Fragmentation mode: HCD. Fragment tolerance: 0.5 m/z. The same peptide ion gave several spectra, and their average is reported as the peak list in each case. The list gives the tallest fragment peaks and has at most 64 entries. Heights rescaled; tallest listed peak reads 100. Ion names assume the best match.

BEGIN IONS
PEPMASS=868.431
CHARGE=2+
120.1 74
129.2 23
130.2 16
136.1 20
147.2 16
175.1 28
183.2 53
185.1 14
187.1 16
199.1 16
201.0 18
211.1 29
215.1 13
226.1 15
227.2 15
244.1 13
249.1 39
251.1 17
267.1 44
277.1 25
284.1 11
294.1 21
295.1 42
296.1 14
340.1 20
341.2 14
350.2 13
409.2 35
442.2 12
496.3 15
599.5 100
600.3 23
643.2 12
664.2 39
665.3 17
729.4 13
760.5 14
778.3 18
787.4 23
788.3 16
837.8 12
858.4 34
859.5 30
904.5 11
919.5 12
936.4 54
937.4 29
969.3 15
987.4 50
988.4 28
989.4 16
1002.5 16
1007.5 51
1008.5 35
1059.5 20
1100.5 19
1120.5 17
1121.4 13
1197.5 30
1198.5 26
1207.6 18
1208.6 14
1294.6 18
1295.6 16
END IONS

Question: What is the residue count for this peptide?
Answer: Number of residues: 16.

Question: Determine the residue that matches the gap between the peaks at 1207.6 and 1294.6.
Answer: Between the peaks lies a gap of 87.0, matching serine (S), for which the residue mass is 87.0.

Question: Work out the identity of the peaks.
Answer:
m/z 175.1: y1
m/z 409.2: y3
m/z 496.3: y4
m/z 664.2: y6
m/z 778.3: y7
m/z 936.4: y9
m/z 1007.5: y10
m/z 1120.5: y11
m/z 1207.6: y12
m/z 1294.6: y13
m/z 295.1: b2
m/z 442.2: b3
m/z 729.4: b6
m/z 294.1: y2-H2O
m/z 277.1: b2-H2O
m/z 267.1: a2
m/z 665.3: y6 iso1
m/z 937.4: y9 iso1
m/z 1008.5: y10 iso1
m/z 1121.4: y11 iso1
m/z 1208.6: y12 iso1
m/z 1295.6: y13 iso1

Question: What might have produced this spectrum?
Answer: FFFSSLAGTNPASPHR
Confidence: 99%
Next best: -

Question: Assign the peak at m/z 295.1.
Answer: The m/z 295.1 peak is b2, meaning the first 2 residues (FF), charge 1+.

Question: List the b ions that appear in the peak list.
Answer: b2, b3 and b6.

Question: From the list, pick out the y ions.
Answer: y1, y3, y4, y6, y7, y9, y10, y11, y12 and y13.